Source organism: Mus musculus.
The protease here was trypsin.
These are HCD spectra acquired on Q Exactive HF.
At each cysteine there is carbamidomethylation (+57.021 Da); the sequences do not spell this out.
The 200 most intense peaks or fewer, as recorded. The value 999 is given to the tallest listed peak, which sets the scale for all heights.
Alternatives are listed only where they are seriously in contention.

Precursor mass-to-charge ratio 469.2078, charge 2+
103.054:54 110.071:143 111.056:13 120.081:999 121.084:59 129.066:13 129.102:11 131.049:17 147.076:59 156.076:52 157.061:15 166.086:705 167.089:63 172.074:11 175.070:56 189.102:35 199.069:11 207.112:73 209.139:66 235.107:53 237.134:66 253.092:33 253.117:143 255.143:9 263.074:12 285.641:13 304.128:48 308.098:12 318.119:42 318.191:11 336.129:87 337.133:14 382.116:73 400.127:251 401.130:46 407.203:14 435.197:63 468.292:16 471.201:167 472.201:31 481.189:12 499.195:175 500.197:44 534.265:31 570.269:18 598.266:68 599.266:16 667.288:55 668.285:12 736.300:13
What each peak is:
H immonium: 110.07
F immonium: 120.08
F immonium 13C: 121.08
int. SS-CO: 147.08
int. SS-H2O: 157.06
y1: 166.09
y1 13C: 167.09
int. SS: 175.07
b2-CH4SO: 199.07
int. HV-CO: 209.14
y2-H2O: 235.11
int. HV: 237.13
int. DH: 253.09
y2: 253.12
b3-CH4SO: 336.13
b3-CH4SO 13C: 337.13
b3-H2O: 382.12
b3: 400.13
b3 13C: 401.13
b4-CH4SO: 435.20
a4: 471.20
a4 13C: 472.20
b4-H2O: 481.19
b4: 499.20
b4 13C: 500.20
b5-CH4SO: 534.27
a5: 570.27
b5: 598.27
b5 13C: 599.27
b6-H2O: 667.29
Best hit: M(ox)DHVVSSF
Est. probability: 0.98
Molecular formula: C40H60N10O14S
Monoisotopic mass: 936.4011 Da
Mass error: -0.1 ppm
Bond coverage: 5 of 7
Organism: Mus musculus
Neutral mass: 936.401 Da
Peptide ends: one end was not made by the enzyme